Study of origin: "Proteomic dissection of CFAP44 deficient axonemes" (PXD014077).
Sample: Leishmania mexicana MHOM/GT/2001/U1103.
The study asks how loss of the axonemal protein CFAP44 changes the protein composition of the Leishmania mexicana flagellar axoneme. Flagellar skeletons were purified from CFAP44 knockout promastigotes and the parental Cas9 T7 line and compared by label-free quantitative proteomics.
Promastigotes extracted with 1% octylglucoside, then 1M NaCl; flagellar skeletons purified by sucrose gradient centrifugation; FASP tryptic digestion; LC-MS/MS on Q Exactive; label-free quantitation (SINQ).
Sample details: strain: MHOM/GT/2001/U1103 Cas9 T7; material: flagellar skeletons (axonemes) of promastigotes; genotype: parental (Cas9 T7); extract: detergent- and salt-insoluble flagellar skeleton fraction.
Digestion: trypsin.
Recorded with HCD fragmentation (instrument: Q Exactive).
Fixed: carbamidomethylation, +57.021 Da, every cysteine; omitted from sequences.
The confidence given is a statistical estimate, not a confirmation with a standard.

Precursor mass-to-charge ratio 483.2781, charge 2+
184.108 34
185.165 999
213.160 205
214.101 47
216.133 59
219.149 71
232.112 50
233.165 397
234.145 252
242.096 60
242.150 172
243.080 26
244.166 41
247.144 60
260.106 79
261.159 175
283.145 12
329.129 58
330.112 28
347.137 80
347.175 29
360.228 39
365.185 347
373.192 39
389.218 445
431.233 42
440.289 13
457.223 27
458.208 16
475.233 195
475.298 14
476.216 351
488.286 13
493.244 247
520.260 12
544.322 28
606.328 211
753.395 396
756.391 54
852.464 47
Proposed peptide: LVFIQMSK
How sure: 99%
Competing matches: n/a
Mods: none
Elemental formula: C45H76N10O11S
Theoretical neutral mass: 964.5416 Da
Precursor error: +0.1 ppm
Intensity explained: 92%
Backbone bonds with an ion: 6 of 7
Protein: Uncharacterized protein (LMXM_24_1990, E9AX45)
Fragment annotation:
184.108 34 ?
185.165 999 a2
213.160 205 b2
214.101 47 ?
216.133 59 y2-H2O
219.149 71 internal VF-CO
232.112 50 internal QM-CO
233.165 397 internal FI-CO
234.145 252 y2
242.096 60 ?
242.150 172 internal IQ
243.080 26 ?
244.166 41 ?
247.144 60 internal VF
260.106 79 internal QM
261.159 175 internal FI
283.145 12 ?
329.129 58 internal QMS-H2O
330.112 28 ?
347.137 80 internal QMS
347.175 29 y3-H2O
360.228 39 b3
365.185 347 y3
373.192 39 internal IQM
389.218 445 internal FIQ
431.233 42 ?
440.289 13 ?
457.223 27 ?
458.208 16 ?
475.233 195 y4-H2O
475.298 14 ?
476.216 351 y4-NH3
488.286 13 internal VFIQ
493.244 247 y4
520.260 12 internal FIQM
544.322 28 ?
606.328 211 y5
753.395 396 y6
756.391 54 ?
852.464 47 y7